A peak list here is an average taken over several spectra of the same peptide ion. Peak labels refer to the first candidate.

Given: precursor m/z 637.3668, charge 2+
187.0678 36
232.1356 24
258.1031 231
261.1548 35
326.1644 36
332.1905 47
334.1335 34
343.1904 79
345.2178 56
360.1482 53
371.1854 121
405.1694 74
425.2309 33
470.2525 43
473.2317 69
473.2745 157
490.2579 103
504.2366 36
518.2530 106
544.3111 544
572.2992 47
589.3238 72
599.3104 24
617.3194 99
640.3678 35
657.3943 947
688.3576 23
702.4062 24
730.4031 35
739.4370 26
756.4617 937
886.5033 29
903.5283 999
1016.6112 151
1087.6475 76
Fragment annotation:
232.1356  y2 +GR
345.2178  y3 +L
473.2745  y4 +Q
544.3111  y5 +A
657.3943  y6 +L
756.4617  y7 +V
903.5283  y8 +F
1016.6112  y9 +L
1087.6475  y10 +A
187.0678  b2 +GE
258.1031  b3 +A
371.1854  b4 +L
518.2530  b5 +F
617.3194  b6 +V
730.4031  b7 +L
640.3678  y6-NH3
739.4370  y7-NH3
886.5033  y8-NH3
599.3104  b6-H2O
343.1904  a4
490.2579  a5
589.3238  a6
702.4062  a7
261.1548  int. LF
332.1905  int. ALF
Putative peptide: GEALFVLAQLGR - 0.99
Modifications: none
Elemental formula: C58H96N16O16
Calculated mass: 1272.7190 Da
Backbone bonds with an ion: 9 of 11
Stretches of unproven order: G1-E2, G11-R12

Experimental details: The sample under study is from Zea mays. Fragment ions were generated by CID.